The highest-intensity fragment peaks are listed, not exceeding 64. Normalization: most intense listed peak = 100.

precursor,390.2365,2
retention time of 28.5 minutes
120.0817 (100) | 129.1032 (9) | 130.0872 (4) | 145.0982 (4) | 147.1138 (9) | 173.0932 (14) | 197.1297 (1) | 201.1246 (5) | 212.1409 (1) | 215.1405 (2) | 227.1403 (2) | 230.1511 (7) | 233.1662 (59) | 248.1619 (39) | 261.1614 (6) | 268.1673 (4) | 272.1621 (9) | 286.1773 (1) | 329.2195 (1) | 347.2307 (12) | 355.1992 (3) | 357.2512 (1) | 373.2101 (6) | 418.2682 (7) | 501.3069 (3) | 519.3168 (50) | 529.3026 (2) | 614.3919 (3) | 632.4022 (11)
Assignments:
mz,ion
120.0817,immonium F
129.1032,y(1)-18
130.0872,y(1)-17
145.0982,int TA-28
147.1138,y(1)
173.0932,int TA
197.1297,int IT-18
201.1246,y(4)-17^2
215.1405,int IT
230.1511,y(2)-18
233.1662,a(2)
248.1619,y(2)
261.1614,b(2)
268.1673,int ITA-18
272.1621,int TAV
286.1773,int ITA
329.2195,y(3)-18
347.2307,y(3)
373.2101,int TAVT
418.2682,y(4)
501.3069,y(5)-18
519.3168,y(5)
614.3919,y(6)-18
632.4022,y(6)
Peptide: FITAVTK - 0.99
Formula: C37H62N8O10 | Matched intensity: 98% | Cleavages seen: 6 of 6 | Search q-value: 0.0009 | Protein's organism: Trichoplusia ni | Neutral mass: 778.458 Da

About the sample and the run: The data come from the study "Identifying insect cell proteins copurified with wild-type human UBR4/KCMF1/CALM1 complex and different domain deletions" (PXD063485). Sampled organism(s): Trichoplusia ni. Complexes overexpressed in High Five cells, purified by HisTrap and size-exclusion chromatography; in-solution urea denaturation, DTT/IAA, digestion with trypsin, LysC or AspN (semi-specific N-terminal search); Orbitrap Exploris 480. Peptides were generated by digestion with trypsin. Fragmentation: HCD; instrument: Orbitrap Exploris 480.